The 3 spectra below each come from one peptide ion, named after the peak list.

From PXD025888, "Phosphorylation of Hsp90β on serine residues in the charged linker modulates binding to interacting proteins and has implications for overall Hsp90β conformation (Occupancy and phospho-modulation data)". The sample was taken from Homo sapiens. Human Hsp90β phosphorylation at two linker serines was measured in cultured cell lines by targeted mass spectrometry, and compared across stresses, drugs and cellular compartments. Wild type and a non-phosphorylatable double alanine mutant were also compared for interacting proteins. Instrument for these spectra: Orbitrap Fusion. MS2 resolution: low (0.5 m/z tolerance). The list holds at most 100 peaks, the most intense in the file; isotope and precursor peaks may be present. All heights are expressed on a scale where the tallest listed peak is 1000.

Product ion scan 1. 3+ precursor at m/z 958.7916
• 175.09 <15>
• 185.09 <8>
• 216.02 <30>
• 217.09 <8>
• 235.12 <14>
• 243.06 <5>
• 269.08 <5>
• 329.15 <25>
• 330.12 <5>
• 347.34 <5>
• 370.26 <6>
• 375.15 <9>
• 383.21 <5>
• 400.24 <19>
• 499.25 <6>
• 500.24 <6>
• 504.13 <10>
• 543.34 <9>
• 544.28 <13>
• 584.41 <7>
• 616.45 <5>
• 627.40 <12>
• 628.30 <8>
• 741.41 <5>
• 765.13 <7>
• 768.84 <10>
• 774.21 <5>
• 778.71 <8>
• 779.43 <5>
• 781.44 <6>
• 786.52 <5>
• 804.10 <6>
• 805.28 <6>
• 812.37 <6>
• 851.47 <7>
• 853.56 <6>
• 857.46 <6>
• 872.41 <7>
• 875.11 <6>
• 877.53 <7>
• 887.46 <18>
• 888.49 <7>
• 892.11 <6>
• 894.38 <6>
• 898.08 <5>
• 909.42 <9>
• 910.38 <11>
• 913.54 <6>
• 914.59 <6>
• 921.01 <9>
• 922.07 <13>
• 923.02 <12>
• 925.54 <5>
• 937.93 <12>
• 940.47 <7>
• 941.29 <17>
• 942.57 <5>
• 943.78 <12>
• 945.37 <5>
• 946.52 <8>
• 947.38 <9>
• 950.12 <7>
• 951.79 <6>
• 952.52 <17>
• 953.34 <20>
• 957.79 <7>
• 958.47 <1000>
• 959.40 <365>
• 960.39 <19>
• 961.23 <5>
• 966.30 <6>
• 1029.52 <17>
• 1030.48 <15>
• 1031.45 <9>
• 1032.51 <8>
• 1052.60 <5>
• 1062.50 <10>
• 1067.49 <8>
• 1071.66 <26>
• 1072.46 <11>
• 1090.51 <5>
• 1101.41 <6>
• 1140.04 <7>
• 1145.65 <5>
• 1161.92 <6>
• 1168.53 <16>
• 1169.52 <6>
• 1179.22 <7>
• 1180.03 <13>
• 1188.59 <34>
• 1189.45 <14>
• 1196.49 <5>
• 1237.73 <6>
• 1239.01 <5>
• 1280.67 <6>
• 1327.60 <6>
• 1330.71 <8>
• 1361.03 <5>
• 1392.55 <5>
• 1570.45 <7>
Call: SQLAVPHPETQDSSTQTDTSHSGITNK(+8.01), almost certain
Chemical formula: C111[13C]6H188N34[15N]2O48
Theoretical neutral mass: 2873.3519 Da
Mass error: +0.4 ppm
Bonds covered: 15 of 26
Protein: Sperm-associated antigen 5 (SPAG5, Q96R06)
Order not fixed by the main ion series: S1-Q2, P8-D12, S13-Q16, S20-H21, S22-G23, N26-K27
Matched peaks:
216.02: b2
1071.66: y20 2+
329.15: b3
400.24: b4
887.46: y25 3+
952.52: y9
1168.53: y11
627.40: y6
1067.49: y10
851.47: y8
1140.04: y21 2+
499.25: b5
370.26: y3
1169.52: y11 13C
1196.49: b23 2+
786.52: y15 2+
269.08: y2

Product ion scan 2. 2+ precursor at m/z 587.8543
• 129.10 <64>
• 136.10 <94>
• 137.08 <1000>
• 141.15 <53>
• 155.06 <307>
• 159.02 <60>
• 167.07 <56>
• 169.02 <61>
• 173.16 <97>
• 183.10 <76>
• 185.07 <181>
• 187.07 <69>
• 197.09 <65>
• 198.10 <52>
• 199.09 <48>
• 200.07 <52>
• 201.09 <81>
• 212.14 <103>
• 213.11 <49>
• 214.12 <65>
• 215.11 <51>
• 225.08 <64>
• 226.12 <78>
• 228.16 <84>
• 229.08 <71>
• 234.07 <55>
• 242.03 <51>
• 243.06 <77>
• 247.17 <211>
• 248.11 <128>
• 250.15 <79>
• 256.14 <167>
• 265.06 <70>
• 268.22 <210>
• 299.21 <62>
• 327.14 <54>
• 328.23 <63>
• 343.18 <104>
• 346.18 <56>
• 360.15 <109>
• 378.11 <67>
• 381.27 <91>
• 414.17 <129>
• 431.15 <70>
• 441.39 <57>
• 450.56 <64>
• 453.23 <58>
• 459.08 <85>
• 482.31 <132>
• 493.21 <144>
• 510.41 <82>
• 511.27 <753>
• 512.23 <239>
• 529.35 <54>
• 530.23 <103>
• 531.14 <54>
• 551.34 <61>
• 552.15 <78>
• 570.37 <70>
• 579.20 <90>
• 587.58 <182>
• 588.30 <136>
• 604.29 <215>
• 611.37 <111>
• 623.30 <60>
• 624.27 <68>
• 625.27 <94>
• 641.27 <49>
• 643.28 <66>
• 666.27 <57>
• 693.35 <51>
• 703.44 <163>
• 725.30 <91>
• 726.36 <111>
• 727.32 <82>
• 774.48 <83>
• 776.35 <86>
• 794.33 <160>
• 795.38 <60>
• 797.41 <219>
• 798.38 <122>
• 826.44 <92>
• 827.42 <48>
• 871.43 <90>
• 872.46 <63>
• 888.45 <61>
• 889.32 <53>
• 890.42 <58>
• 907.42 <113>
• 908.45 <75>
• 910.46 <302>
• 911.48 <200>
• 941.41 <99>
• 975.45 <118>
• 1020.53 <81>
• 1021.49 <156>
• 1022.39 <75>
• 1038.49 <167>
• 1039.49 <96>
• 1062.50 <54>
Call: K(+8.01)QLADETLLK(+8.01), almost certain
Chemical formula: C39[13C]12H91N9[15N]4O17
Theoretical neutral mass: 1173.6940 Da
Mass error: +0.1 ppm
Bonds covered: 9 of 9
Protein: Lamin-B1 (LMNB1, P20700)
Order not fixed by the main ion series: none
Matched peaks:
137.08: y1-H2O
511.27: b9 2+ or y9-H2O 2+
155.06: y1
910.46: y8
797.41: y7
247.17: b2-H2O
268.22: y2
911.48: y8 13C
1038.49: y9
794.33: b7
1021.49: y9-NH3
482.31: y4
798.38: y7 13C
907.42: b8
611.37: y5
726.36: y6
360.15: b3-H2O
1039.49: y9 13C
381.27: y3
776.35: b7-H2O
1020.53: b9
250.15: y2-H2O
1022.39: y9-NH3 13C
908.45: b8 13C
431.15: b4-H2O
265.06: b2
378.11: b3
795.38: b7 13C
890.42: b8-NH3
693.35: b6

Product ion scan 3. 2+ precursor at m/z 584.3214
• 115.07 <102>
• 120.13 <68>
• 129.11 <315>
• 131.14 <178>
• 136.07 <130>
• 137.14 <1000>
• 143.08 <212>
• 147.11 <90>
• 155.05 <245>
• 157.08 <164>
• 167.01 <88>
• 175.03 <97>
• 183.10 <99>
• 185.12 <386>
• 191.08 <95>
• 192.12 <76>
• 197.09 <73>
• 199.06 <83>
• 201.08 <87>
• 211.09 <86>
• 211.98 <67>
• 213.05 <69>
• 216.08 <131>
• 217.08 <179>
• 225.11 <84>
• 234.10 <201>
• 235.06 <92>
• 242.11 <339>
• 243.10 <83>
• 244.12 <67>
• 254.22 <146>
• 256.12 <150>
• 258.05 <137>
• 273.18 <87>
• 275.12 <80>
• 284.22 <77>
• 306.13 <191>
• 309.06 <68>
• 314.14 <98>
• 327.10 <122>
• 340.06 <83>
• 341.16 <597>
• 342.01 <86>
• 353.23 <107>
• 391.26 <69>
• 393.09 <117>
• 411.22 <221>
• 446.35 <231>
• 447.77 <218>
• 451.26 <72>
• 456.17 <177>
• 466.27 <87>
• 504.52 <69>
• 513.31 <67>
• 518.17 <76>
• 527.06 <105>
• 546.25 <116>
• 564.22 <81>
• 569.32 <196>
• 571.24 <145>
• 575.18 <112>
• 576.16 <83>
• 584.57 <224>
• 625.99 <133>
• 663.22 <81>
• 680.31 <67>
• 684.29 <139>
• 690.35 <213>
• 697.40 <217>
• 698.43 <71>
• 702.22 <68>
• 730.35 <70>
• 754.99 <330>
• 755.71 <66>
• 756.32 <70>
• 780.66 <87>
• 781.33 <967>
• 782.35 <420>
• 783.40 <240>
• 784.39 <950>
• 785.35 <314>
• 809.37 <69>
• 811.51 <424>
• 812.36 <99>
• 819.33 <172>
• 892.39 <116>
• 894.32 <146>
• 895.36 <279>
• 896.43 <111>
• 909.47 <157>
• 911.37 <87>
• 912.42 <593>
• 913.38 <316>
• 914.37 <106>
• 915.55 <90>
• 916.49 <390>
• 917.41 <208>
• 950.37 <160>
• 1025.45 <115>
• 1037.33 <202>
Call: AAIQSQLDGVR(+10.01), almost certain
Chemical formula: C42[13C]6H84N12[15N]4O17
Theoretical neutral mass: 1166.6283 Da
Mass error: -0.0 ppm
Bonds covered: 9 of 10
Protein: Exocyst complex component 3 (EXOC3, O60645)
Order not fixed by the main ion series: none
Matched peaks:
784.39: y7
341.16: y3
912.42: y8
185.12: y1
913.38: y8 13C
785.35: y7 13C
697.40: y6
143.08: b2
569.32: y5
456.17: y4
256.12: b3
1025.45: y9
115.07: a2
284.22: y2
698.43: y6 13C
809.37: b8-H2O
680.31: y6-NH3
513.31: y9 2+